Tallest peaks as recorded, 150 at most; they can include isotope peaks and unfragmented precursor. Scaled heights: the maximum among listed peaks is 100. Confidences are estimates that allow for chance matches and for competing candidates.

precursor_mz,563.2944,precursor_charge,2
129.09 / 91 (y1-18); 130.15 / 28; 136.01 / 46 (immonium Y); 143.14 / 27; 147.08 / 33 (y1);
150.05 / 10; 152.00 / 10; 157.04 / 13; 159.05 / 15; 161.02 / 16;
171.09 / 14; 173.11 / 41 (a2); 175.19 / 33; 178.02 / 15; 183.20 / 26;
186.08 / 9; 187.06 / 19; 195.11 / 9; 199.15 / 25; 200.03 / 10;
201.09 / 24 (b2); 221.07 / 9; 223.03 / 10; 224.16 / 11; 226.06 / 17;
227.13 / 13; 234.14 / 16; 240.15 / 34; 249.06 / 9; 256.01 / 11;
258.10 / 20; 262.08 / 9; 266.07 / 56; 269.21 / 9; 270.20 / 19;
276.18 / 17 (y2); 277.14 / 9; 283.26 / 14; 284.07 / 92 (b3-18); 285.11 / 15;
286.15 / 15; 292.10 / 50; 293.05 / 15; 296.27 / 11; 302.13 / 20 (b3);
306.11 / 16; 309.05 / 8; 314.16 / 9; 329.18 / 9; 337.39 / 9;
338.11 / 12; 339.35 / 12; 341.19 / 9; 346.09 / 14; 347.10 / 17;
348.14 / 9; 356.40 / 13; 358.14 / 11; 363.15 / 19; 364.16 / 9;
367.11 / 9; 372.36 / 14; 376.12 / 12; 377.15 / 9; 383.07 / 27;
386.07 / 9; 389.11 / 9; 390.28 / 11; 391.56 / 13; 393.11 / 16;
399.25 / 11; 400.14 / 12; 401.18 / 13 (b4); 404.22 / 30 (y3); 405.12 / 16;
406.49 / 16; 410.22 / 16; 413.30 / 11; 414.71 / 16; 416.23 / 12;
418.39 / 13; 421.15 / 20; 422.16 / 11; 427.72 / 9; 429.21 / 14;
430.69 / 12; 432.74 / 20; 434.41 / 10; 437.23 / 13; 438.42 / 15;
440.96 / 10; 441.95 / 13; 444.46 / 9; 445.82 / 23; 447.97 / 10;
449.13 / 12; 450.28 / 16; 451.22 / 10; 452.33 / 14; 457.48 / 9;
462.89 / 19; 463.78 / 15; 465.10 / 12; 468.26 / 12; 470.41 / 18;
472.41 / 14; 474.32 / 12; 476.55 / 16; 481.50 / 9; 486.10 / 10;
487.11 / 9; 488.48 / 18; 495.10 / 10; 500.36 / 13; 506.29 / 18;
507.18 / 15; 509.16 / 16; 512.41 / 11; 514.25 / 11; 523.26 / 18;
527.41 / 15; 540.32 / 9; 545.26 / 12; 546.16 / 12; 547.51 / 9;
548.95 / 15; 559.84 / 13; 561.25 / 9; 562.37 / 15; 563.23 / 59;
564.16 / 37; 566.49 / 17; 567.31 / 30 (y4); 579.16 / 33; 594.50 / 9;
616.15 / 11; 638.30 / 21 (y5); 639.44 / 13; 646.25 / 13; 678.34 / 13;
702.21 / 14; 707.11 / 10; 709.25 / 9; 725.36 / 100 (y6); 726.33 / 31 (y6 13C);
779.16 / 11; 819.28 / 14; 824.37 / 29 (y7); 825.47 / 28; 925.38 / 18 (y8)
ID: [+42.0106]-ASTVSAYKEK 99%
Formula: C49H80N12O18 | Share of listed intensity explained: 24% | Bond coverage: 8 of 9 | Source protein: Stathmin-3 (Stmn3, Q9JHU6) | Species: Rattus norvegicus | Observed mass: 1124.574 Da | Order not shown by the fragments: A1-S2

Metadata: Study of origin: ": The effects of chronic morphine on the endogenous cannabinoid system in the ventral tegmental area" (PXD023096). Sampled organism(s): Rattus norvegicus. Recorded for this sample: strain: Sprague Dawley; material: ventral tegmental area tissue; extract: RIPA lysate, SDS-PAGE in-gel trypsin digest. Spectra from Orbitrap Fusion Lumos. Low-resolution MS/MS; allow 0.5 m/z on fragment masses.